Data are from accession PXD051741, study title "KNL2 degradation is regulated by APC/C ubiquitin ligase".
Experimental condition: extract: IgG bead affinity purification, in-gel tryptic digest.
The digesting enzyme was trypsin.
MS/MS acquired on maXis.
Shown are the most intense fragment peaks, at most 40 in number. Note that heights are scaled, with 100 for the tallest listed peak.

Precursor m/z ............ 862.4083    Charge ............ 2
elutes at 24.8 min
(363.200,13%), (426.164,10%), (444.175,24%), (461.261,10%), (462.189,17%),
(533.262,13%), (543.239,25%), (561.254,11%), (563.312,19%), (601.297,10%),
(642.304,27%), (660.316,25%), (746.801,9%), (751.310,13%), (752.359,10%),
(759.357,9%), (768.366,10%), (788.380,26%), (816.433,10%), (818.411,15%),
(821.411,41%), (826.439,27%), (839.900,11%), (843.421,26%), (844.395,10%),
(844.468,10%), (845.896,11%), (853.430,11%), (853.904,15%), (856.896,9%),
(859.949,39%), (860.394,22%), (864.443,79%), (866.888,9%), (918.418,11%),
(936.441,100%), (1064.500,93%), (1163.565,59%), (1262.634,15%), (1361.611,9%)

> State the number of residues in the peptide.
17 amino acid residues.

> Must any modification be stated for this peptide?
Yes. What should be reported: deamidation on N9.

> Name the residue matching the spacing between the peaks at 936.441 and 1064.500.
A gap of 128.059 fits glutamine (Q), residue mass 128.059.

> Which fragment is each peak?
363.20 → y3
444.18 → b5-H2O
462.19 → b5
543.24 → b6-H2O
561.25 → b6
563.31 → y5
642.30 → b7-H2O
660.32 → b7
759.36 → y15-H2O^2
768.37 → y15^2
788.38 → b8
821.41 → y8
853.90 → prec-NH3^2
918.42 → y9-H2O
936.44 → y9
1064.50 → y10
1163.57 → y11
1262.63 → y12
1361.61 → b14

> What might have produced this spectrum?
{"TSTGDVVQN[Deamidated]GNSTVSTR": "confident, 99%"}

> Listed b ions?
b5, b6, b7, b8 and b14.

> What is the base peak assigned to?
For m/z 936.441, the assignment is y9: the last 9 residues (NGNSTVSTR), charge 1+.

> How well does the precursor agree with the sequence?
Calculation gives m/z 862.4083, hence an error of 0.0 ppm.

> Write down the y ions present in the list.
y3, y5, y8, y9, y10, y11, y12 and y15.